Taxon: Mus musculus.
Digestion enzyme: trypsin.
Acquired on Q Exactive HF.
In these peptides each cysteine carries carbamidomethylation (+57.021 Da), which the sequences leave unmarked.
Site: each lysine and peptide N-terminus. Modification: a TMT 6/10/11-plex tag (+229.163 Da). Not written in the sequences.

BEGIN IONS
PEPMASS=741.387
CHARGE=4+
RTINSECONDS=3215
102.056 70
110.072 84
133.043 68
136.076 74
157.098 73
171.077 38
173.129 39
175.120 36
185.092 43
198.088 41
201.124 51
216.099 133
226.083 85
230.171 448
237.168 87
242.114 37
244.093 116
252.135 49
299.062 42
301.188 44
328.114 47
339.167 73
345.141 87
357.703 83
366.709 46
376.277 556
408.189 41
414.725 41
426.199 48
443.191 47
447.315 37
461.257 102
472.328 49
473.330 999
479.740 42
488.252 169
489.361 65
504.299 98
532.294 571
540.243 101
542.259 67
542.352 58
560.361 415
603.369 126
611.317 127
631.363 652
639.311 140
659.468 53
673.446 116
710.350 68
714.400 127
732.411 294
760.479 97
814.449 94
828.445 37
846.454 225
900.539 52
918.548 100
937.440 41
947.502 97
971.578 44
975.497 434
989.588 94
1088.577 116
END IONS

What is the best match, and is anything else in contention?
* GSSAVTNELCSPPGSSNVAGTSLSPK	confident

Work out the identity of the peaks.
102.056 -> Imm-E, 133.043 -> Imm-C(cam), 157.098 -> int(SP-28), 173.129 -> int(VT-28), 185.092 -> int(SP), 198.088 -> int(TN-18), 201.124 -> int(VT), 216.099 -> int(TN), 226.083 -> int(NE-18), 230.171 -> cleaved tag, 237.168 -> y2^2, 242.114 -> int(PGS), 244.093 -> int(NE), 252.135 -> int(PPG), 339.167 -> int(SPPG), 345.141 -> int(TNE), 376.277 -> y1, 426.199 -> int(PPGSS), 443.191 -> int(PGSSN), 461.257 -> b3, 473.330 -> y2, 504.299 -> a4, 532.294 -> b4, 540.243 -> int(PPGSSN), 542.259 -> int(PGSSNV), 542.352 -> y3-18, 560.361 -> y3, 603.369 -> a5, 631.363 -> b5, 673.446 -> y4, 714.400 -> b6-18, 732.411 -> b6, 760.479 -> y5, 814.449 -> y15^2, 828.445 -> b7-18, 846.454 -> b7, 900.539 -> y7-18, 918.548 -> y7, 947.502 -> a8, 971.578 -> y8-18, 975.497 -> b8, 989.588 -> y8, 1088.577 -> b9

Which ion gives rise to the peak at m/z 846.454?
What appears at m/z 846.454 is b7, namely the first 7 residues (GSSAVTN), charge 1+.

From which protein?
Nascent polypeptide-associated complex subunit alpha, muscle-specific form (Naca, P70670), residues 345 to 370.

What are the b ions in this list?
b3, b4, b5, b6, b7, b8 and b9.